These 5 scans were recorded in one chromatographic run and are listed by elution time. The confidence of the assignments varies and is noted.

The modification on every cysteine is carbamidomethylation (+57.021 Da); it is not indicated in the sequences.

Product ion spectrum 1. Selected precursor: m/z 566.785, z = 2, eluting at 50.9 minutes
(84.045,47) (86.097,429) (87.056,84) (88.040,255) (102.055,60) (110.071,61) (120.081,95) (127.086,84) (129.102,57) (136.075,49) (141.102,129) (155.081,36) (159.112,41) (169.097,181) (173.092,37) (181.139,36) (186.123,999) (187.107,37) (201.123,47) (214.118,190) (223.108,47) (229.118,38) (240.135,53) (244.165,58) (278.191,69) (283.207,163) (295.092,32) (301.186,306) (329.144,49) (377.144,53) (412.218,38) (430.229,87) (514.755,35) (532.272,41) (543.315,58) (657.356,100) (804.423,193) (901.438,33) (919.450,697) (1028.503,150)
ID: NVDFNLEGPK
Match confidence: secure
Bonds covered: 7 of 9
Neutral mass: 1131.555 Da
Assigned peaks: 84.045 [immonium E-H2O], 86.097 [immonium L/I], 87.056 [a1+], 88.040 [immonium D], 102.055 [immonium E], 120.081 [immonium F], 127.086 [int(GP-CO)], 129.102 [y1-H2O+], 155.081 [int(GP)], 186.123 [a2+], 214.118 [b2+], 244.165 [y2+], 301.186 [y3+], 329.144 [b3+], 377.144 [int(DFN)], 412.218 [y4-H2O+], 430.229 [y4+], 543.315 [y5+], 657.356 [y6+], 804.423 [y7+], 901.438 [y8-H2O+], 919.450 [y8+]

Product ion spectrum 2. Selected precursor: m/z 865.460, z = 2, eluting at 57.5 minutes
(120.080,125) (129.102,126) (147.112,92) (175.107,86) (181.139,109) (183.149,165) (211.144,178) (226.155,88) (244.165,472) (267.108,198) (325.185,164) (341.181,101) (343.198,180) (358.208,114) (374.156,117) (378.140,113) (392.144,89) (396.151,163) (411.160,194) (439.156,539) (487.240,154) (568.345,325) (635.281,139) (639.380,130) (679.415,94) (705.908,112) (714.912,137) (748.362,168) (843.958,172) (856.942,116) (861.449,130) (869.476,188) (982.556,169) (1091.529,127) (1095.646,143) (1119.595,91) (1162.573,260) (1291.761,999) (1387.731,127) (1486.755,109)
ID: [Carbamyl]-EEHPVLLTEAPLNPK
Match confidence: secure
Bonds covered: 10 of 14
Neutral mass: 1728.905 Da
Assigned peaks: 129.102 [y1-H2O+], 147.112 [y1+], 183.149 [int(PL-CO)], 211.144 [int(PL)], 226.155 [y2-H2O+], 244.165 [y2+], 267.108 [int(EH)], 325.185 [int(PLN)], 341.181 [y3-NH3+], 358.208 [y3+], 411.160 [a3+], 439.156 [b3+], 568.345 [y5+], 635.281 [b5+], 639.380 [y6+], 705.908 [y13-H2O++], 714.912 [y13++], 748.362 [b6+], 856.942 [precursor-NH3++], 861.449 [b7+], 869.476 [y8+], 982.556 [y9+], 1091.529 [b9+], 1095.646 [y10+], 1162.573 [b10+], 1291.761 [y12+], 1486.755 [b13+]

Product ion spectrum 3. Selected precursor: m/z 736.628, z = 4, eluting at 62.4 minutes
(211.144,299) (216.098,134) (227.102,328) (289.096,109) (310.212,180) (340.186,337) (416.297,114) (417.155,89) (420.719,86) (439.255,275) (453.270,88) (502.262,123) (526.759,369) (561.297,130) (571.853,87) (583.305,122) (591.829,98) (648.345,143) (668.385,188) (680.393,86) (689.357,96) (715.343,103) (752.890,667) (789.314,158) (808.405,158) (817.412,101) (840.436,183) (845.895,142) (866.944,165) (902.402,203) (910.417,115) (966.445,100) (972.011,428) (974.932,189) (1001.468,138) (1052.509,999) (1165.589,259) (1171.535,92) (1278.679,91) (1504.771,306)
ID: SICQQN[Deamidated]GIVPIVEPEILPDGDHDLKR
Match confidence: favoured
Could also be: SICQQ[Deamidated]NGIVPIVEPEILPDGDHDLKR (outside chance); SICQ[Deamidated]QNGIVPIVEPEILPDGDHDLKR (outside chance)
Same sequence; the site is what is uncertain.
Neutral mass: 2942.483 Da
Assigned peaks (best match): 211.144 [int(PI)], 227.102 [int(EP)], 289.096 [int(CQ)], 310.212 [int(IVP)], 340.186 [int(PEI)], 416.297 [y3+], 417.155 [int(CQQ)], 420.719 [y7++], 439.255 [int(PIVE)], 453.270 [int(PEIL)], 502.262 [y13+++], 526.759 [y9++], 583.305 [y10++], 648.345 [y17+++], 668.385 [y5+], 752.890 [y13++], 789.314 [b7+], 808.405 [y14-H2O++], 817.412 [y14++], 840.436 [y7+], 866.944 [y15++], 902.402 [b8+], 972.011 [y17++], 1001.468 [b9+], 1052.509 [y9+], 1165.589 [y10+], 1278.679 [y11+], 1504.771 [y13+]

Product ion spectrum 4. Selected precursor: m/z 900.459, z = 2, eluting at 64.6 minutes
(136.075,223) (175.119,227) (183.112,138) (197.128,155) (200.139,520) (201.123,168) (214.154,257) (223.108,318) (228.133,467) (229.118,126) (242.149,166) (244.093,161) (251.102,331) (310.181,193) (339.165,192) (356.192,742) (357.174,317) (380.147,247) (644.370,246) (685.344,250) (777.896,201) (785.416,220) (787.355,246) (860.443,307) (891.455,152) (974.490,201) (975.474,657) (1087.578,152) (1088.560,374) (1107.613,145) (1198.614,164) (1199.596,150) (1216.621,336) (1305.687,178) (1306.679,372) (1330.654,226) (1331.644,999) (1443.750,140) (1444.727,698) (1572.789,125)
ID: NLQIDQIN[Deamidated]TDLNLER
Match confidence: probable
Bonds covered: 9 of 14
Neutral mass: 1798.903 Da
Assigned peaks: 175.119 [y1+], 200.139 [a2+], 201.123 [int(ID-CO)], 214.154 [int(LQ-CO)], 228.133 [b2+], 229.118 [int(ID)], 242.149 [int(LQ)], 244.093 [int(DQ)], 339.165 [b3-NH3+], 356.192 [b3+], 357.174 [int(QID)], 644.370 [y5+], 777.896 [y13-H2O++], 860.443 [y7+], 891.455 [precursor-H2O++], 975.474 [y8+], 1088.560 [y9+], 1198.614 [y10-H2O+], 1199.596 [y10-NH3+], 1216.621 [y10+], 1331.644 [y11+], 1444.727 [y12+], 1572.789 [y13+]

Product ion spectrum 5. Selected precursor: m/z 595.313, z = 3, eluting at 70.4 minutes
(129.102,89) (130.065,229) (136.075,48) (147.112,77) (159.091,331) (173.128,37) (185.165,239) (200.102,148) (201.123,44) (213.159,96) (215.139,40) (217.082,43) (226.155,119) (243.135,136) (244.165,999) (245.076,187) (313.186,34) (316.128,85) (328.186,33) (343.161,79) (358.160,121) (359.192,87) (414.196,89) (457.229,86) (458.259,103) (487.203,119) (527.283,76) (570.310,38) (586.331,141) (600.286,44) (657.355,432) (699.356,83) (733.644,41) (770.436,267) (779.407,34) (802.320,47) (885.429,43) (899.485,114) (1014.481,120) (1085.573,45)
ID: LVDELEWEIAQVDPK
Match confidence: probable
Bonds covered: 12 of 14
Neutral mass: 1782.917 Da
Assigned peaks: 129.102 [y1-H2O+], 147.112 [y1+], 159.091 [immonium W], 185.165 [a2+], 200.102 [int(AQ)], 213.159 [b2+], 215.139 [int(EL-CO)], 217.082 [int(DE-CO)], 226.155 [y2-H2O+], 243.135 [int(EL)], 244.165 [y2+], 245.076 [int(DE)], 313.186 [int(IAQ)], 316.128 [int(EW)], 328.186 [b3+], 343.161 [int(QVD)], 358.160 [int(DEL)], 359.192 [y3+], 414.196 [int(AQVD)], 457.229 [b4+], 458.259 [y4+], 487.203 [int(DELE)], 570.310 [b5+], 657.355 [y6+], 699.356 [b6+], 770.436 [y7+], 885.429 [b7+], 899.485 [y8+], 1014.481 [b8+], 1085.573 [y9+]

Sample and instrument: The biological source of the sample is Homo sapiens. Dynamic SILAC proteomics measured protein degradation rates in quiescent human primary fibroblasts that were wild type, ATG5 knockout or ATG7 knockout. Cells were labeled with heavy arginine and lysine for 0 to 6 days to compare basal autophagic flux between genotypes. Sample conditions: strain: HCA2-hTert; material: primary fibroblasts; genotype: ATG7 knockout; treatment: heavy SILAC labeling (13C6 Arg, 13C6 Lys); time: 6 days of labeling; medium: SILAC MEM with 15% dialyzed FBS; setting: confluent quiescent culture. Fragmentation = HCD.